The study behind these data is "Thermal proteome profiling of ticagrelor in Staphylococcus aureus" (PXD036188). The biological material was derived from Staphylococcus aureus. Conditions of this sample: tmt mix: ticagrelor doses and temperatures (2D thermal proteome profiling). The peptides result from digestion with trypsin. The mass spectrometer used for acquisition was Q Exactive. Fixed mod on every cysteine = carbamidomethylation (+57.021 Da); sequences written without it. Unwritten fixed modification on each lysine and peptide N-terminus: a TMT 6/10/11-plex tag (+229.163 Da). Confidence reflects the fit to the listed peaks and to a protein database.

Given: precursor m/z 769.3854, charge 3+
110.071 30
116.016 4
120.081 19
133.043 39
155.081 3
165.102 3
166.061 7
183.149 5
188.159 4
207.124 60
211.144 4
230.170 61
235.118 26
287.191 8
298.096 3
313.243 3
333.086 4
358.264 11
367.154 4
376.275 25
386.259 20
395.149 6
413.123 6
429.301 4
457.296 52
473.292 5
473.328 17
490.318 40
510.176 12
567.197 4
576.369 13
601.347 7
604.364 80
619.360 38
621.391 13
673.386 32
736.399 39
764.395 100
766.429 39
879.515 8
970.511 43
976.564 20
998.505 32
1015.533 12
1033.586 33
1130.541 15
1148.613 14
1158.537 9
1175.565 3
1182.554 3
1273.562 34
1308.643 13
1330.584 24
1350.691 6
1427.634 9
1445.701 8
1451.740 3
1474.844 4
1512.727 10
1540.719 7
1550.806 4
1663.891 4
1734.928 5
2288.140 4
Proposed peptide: GVAFCPHCDGPLFENK
Confidence: 0.99
Also possible: none found
Mods: only the fixed ones
Theoretical neutral mass: 2305.1389 Da
Matched intensity: 89%
Measured neutral mass: 2305.134 Da
Residues the ladder does not order: none
Fragment matches: 110.071 is H immonium; 120.081 is F immonium; 133.043 is C(cam) immonium; 155.081 is internal GP; 183.149 is internal PL-28; 207.124 is internal PH-28; 211.144 is internal PL; 230.170 is cleaved tag; 235.118 is internal PH; 287.191 is b1; 298.096 is internal HC; 333.086 is internal CDG; 358.264 is a2; 376.275 is y1; 386.259 is b2; 395.149 is internal CPH; 413.123 is internal HCD; 429.301 is a3; 457.296 is b3; 473.292 is y2-17; 490.318 is y2; 510.176 is internal PHCD; 567.197 is internal PHCDG; 576.369 is a4; 601.347 is y3-18; 604.364 is b4; 619.360 is y3; 736.399 is a5; 764.395 is b5; 766.429 is y4; 879.515 is y5; 970.511 is a7; 976.564 is y6; 998.505 is b7; 1033.586 is y7; 1130.541 is a8; 1148.613 is y8; 1158.537 is b8; 1273.562 is b9; 1308.643 is y9; 1330.584 is b10; 1427.634 is b11; 1445.701 is y10; 1512.727 is a12; 1540.719 is b12